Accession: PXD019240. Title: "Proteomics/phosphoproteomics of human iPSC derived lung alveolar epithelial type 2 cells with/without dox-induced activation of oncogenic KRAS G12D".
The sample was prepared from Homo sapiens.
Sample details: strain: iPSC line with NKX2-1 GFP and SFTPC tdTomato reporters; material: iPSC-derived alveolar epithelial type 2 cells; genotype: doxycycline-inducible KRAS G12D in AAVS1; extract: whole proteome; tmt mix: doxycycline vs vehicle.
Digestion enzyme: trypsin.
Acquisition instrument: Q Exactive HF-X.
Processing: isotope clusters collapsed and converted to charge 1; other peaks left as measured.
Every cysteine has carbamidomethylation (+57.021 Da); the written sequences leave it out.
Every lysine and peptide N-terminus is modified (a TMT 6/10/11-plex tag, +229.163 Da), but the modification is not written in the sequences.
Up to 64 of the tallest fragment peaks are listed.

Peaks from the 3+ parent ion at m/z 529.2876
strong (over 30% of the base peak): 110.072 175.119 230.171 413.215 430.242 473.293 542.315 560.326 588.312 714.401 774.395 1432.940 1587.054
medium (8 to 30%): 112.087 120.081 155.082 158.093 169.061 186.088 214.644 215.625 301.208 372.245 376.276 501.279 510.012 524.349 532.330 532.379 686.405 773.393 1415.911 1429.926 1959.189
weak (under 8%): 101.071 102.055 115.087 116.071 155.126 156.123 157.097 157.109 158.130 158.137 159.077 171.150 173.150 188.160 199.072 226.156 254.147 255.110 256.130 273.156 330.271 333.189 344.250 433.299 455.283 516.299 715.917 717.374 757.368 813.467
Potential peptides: {"AATSPGVGQSAPGTR": "99%"}
Elemental formula: C63[13C]4H113N20[15N]O23
Monoisotopic mass: 1584.8423 Da
Bonds covered: 11 of 14
Taxon: Homo sapiens
Measured neutral mass: 1584.841 Da
Order not fixed by the main ion series: P5-G6, G8-Q9, G13-T14
Peaks accounted for:
- y1, 175.119
- y3, 333.189
- y4, 430.242
- y4^2, 215.625
- y5, 501.279
- y6, 588.312
- y8, 773.393
- b1, 301.208
- b2, 372.245
- b3, 473.293
- b4, 560.326
- b6, 714.401
- b7, 813.467
- y1-H2O, 157.109
- y1-NH3, 158.093
- y4-NH3, 413.215
- b3-H2O, 455.283
- b4-H2O, 542.315
- a2, 344.250
- a4, 532.330
- a6, 686.405
- int(PG), 155.082
- int(GV), 157.097
- int(SA), 159.077
- int(GQ), 186.088
- int(SAP), 256.130
- imm Q, 101.071
- imm R-NH3, 112.087
- cleaved tag, 230.171